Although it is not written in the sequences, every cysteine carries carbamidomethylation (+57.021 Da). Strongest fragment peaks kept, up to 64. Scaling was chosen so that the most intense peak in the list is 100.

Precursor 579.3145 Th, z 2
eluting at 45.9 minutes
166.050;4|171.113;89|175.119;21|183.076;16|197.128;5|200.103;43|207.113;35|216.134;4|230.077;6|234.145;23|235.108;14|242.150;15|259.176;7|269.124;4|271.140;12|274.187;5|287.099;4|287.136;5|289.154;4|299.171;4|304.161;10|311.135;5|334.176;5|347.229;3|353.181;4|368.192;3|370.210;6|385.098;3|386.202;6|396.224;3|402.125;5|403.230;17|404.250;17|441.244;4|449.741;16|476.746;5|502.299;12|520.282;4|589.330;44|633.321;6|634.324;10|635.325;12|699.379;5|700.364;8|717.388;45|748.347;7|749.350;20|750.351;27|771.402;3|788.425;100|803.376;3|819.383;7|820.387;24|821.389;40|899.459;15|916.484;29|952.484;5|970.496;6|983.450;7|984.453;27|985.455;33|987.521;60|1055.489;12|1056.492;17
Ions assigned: y1 (175.119) | y2 (304.161) | y3 (403.230) | y4 (502.299) | y5 (589.330) | y6 (717.388) | y7 (788.425) | y8 (916.484) | y9 (987.521) | b2 (171.113) | b3 (242.150) | b4 (370.210) | b5 (441.244) | y2-NH3 (287.136) | y3-NH3 (386.202) | y6-H2O (699.379) | y6-NH3 (700.364) | y7-NH3 (771.402) | y8-NH3 (899.459) | y8-H2O(2+) (449.741) | y9-NH3 (970.496) | b4-NH3 (353.181) | int. AQ (200.103) | int. AQA (271.140) | int. VAQ (299.171)
Candidates, best first:
  AVAQAQSVVER - 99%
Molecular formula: C48H84N16O17 | Bonds covered: 9 of 10 | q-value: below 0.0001 | From protein: Beta sliding clamp (dnaN, Q5LWV3) | Protein positions: 13-23 | Taxon: Ruegeria pomeroyi | Neutral mass: 1156.614 Da

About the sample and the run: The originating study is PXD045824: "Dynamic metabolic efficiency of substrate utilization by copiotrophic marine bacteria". The study's record names Alteromonas macleodii and Ruegeria pomeroyi DSS-3. The proteins were cleaved with trypsin. Acquisition was done on Orbitrap Fusion.